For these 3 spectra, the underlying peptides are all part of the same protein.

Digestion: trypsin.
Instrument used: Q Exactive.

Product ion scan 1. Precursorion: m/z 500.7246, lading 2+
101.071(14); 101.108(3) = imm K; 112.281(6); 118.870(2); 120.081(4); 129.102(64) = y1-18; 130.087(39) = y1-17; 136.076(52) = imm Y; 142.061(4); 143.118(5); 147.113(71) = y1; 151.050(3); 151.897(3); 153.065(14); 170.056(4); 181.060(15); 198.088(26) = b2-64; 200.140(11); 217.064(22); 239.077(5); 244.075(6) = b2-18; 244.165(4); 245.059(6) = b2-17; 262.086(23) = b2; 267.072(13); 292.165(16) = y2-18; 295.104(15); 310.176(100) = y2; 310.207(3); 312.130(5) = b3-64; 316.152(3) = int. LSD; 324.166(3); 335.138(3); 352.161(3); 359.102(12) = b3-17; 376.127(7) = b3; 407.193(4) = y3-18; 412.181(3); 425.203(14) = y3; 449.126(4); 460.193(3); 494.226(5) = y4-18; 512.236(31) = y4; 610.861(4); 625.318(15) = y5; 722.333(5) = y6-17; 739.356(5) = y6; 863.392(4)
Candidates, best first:
#1 M(ox)NNLSDYK - very strong, 99%

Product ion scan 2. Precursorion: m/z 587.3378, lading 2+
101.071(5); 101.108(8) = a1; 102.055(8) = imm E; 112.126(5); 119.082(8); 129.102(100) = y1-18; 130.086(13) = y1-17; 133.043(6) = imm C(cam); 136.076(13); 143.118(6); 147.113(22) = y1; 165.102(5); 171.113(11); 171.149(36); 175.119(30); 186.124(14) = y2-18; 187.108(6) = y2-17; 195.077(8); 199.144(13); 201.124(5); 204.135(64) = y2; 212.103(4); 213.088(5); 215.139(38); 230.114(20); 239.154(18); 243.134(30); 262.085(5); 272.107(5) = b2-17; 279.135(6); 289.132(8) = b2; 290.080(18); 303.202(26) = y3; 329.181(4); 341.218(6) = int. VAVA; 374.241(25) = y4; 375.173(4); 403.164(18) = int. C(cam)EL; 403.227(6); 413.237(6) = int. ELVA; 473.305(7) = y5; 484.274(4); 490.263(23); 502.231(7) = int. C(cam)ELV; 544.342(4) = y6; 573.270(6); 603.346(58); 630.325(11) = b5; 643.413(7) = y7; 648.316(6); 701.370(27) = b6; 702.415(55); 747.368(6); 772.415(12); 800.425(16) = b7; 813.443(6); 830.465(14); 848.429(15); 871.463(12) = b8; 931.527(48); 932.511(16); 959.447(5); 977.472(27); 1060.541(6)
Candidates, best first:
#1 KC(cam)ELVAVAVGK - very strong, 99%

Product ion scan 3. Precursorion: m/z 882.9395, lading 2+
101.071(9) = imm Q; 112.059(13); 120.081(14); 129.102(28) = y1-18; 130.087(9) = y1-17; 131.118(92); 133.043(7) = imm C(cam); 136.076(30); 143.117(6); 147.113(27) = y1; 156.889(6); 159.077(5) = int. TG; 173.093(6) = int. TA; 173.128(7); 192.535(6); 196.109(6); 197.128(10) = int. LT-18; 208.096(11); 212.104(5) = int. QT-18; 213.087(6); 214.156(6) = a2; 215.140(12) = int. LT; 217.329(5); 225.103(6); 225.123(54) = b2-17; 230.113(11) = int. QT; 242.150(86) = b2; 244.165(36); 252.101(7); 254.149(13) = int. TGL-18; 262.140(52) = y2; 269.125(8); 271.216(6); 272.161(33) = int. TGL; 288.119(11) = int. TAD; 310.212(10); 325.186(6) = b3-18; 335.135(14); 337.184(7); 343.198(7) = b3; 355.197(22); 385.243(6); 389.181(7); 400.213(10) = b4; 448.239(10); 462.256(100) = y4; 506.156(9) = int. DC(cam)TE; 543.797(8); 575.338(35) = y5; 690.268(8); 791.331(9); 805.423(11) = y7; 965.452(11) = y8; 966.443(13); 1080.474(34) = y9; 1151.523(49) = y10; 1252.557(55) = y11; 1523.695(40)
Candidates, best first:
#1 LQTGLTADC(cam)TEISIDK - very strong, 99%

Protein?
Electron transfer flavoprotein subunit alpha (TPE_1253, S5ZZM0, Treponema pedis).

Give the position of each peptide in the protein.
MNNLSDYK (1-8), KCELVAVAVGK (40-50), LQTGLTADCTEISIDK (118-133).

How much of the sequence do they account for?
That is 35 of 336 residues, so 10%.